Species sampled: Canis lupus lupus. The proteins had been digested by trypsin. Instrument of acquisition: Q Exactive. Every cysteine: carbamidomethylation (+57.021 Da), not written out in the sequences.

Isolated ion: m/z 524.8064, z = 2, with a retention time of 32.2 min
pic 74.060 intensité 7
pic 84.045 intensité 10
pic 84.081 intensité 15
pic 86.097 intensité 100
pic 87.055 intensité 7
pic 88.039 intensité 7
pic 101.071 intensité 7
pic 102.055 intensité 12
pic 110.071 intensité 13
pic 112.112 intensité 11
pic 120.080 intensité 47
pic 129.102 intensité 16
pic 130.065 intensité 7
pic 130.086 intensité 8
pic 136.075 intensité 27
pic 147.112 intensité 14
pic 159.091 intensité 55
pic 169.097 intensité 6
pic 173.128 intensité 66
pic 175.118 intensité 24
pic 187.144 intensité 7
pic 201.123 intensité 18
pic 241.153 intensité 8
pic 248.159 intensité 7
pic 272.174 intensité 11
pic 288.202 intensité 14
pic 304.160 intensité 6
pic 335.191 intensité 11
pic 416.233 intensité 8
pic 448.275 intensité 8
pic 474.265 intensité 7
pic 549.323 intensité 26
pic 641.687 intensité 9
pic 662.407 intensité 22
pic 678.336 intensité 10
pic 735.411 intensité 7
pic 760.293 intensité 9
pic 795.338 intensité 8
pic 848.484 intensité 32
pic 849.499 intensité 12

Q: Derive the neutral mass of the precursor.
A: Neutral mass: 1047.598 Da; formula: (m/z − 1.00728) × 2.

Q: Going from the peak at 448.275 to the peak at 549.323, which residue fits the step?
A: Peak-to-peak difference 101.048; matches threonine (T), residue mass 101.048.

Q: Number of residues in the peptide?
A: 9 residues in total.

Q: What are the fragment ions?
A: y1 147.112; y2 248.159; y3 335.191; y4 448.275; y5 549.323; y6 662.407; y7 848.484; b2 201.123; y1-H2O 129.102; y1-NH3 130.086; y7-NH3²⁺ 416.233; a2 173.128; T immonium 74.060; K-NH3 immonium 84.081; L/I immonium 86.097; W immonium 159.091

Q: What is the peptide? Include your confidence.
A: SLWITLSTK (firm, 99%)

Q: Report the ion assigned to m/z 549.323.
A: That peak, m/z 549.323, is y5: the last 5 residues (TLSTK), charge 1+.

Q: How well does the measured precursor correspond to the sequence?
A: The calculated m/z equals 524.8055; accordingly, the error equals +1.7 ppm.